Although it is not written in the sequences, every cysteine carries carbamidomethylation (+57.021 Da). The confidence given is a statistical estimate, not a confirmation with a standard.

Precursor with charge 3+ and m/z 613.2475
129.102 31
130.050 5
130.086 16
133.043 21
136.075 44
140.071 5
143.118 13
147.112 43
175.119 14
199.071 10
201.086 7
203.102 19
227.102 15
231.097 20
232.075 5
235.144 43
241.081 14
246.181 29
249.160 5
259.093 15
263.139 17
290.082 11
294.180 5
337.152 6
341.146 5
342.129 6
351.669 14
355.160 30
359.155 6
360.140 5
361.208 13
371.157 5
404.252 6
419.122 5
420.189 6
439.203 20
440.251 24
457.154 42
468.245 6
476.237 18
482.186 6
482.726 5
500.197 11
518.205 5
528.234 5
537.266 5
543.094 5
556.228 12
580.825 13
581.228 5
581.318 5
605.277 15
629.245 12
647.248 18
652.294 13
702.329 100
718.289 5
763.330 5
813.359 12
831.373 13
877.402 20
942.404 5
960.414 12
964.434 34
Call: TEESAEACEEPEDDVK (0.99)
Elemental formula: C72H112N18O36S
Monoisotopic mass: 1836.7207 Da
Explained intensity: 60%
Bonds covered: 13 of 15
Protein match: ATP-dependent RNA helicase DDX18 (Ddx18, Q8K363)
Residues: 131-146
Organism: Mus musculus
Peak annotations: y1-H2O at 129.102, y1-NH3 at 130.086, Imm-C(cam) at 133.043, y1 at 147.112, int(AE) at 201.086, a2 at 203.102, int(EP) at 227.102, b2 at 231.097, int(AC) at 232.075, int(EE-H2O) at 241.081, y2 at 246.181, int(EE) at 259.093, int(CE) at 290.082, b3-H2O at 342.129, y6 2+ at 351.669, int(SAEA) at 359.155, b3 at 360.140, y3 at 361.208, int(CEE) at 419.122, int(PEDD) at 457.154, y4 at 476.237, b5-H2O at 500.197, b5 at 518.205, int(PEDDV) at 556.228, y5 at 605.277, b6-H2O at 629.245, b6 at 647.248, y6 at 702.329, b7 at 718.289, y7-H2O at 813.359, y7 at 831.373, y8-H2O at 942.404, y8 at 960.414

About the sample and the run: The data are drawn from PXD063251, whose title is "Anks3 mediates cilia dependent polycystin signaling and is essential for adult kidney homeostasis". This one is from Mus musculus. The study asks how Anks3 mediates cilia-dependent polycystin signaling in the kidney. Anks3 was immunoprecipitated from primary kidney cell cultures of an inducible Pkd1 conditional mouse line, with (Pkd1 knockout) or without (wild type) in vitro doxycycline induction, three mice each. The Anks3 interactors and phosphorylation changes were compared by label-free proteomics. Sample conditions: strain: Pkd1 flox/flox; Pax8rtTA; TetOCre; material: primary kidney cell culture; extract: anti-Anks3 immunoprecipitate, 75 kDa gel band. Proteolysis was carried out with trypsin. The spectra were recorded on Q Exactive Plus.